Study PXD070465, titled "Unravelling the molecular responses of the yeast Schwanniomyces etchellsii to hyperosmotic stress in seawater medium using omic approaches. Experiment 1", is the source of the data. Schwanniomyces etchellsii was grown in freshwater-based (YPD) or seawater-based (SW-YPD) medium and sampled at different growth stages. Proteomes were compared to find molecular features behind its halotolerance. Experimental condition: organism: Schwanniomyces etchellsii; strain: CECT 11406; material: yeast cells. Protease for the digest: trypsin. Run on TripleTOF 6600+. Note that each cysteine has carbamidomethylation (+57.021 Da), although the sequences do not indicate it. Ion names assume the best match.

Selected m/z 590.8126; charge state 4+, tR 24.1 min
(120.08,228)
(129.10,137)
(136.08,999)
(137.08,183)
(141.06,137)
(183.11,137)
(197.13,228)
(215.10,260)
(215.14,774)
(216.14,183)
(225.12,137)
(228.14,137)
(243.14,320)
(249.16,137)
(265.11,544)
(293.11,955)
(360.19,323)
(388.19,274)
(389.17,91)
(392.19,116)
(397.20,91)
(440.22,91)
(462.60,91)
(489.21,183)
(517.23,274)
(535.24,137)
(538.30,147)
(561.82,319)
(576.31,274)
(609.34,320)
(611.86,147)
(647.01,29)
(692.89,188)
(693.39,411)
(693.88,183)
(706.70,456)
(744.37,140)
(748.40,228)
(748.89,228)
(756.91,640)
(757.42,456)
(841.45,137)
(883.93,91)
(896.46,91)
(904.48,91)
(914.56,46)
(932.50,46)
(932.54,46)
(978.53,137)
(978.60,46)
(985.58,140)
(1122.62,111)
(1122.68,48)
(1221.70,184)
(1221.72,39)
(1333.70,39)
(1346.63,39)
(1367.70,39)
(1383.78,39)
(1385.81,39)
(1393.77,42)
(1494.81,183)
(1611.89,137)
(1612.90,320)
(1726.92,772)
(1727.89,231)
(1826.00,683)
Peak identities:
- immonium Y, 136.08
- int. YE, 293.11
- a2, 215.14
- y15, 1726.92
- y16, 1826.00
- y13++, 756.91
- y18+++, 706.70
- b2, 243.14
- y16+++, 609.34
- y10++, 561.82
- b4-H2O, 517.23
- b3-H2O, 388.19
- y15+++, 576.31
- y13-NH3++, 748.40
- y12++, 692.89
- y11, 1221.70
- y13-H2O, 1494.81
- y9, 985.58
- y1-H2O, 129.10
- b2-H2O, 225.12
- int. VQ, 228.14
- b4, 535.24
- y14, 1611.89
- y16-H2O++, 904.48
Sequence: ELYEVDVQYVHTLVRPNGTK 0.90
Elemental formula: C106H166N28O33
Theoretical neutral mass: 2359.2172 Da
Error: +1.7 ppm
Share of listed intensity explained: 58%
Backbone bonds with an ion: 9 of 19
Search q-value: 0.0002
Precursor neutral mass: 2359.221 Da